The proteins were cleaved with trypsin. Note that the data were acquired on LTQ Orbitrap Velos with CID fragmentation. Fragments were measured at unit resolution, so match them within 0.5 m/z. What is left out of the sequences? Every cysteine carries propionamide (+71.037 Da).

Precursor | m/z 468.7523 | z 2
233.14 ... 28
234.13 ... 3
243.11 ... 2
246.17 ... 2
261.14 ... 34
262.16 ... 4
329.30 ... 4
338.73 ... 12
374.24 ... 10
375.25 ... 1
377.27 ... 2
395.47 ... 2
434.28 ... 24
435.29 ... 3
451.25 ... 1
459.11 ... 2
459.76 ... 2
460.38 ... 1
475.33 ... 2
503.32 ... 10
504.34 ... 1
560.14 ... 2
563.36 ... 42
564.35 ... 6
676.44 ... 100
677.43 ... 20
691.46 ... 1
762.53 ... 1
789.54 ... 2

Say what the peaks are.
233.14 → a2
261.14 → b2
338.73 → y6^2
374.24 → b3
375.25 → b3+i
377.27 → y3
434.28 → y4
435.29 → y4+i
503.32 → b4
504.34 → b4+i
563.36 → y5
564.35 → y5+i
676.44 → y6
677.43 → y6+i
789.54 → y7

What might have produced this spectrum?
FIIEGMAR
Est. probability: 99%

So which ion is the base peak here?
m/z 676.44 is assigned as y6, that is, the last 6 residues (IEGMAR), charge 1+.

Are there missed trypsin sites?
None.

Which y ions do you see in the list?
y3, y4, y5, y6 and y7.

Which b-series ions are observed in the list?
b2, b3 and b4.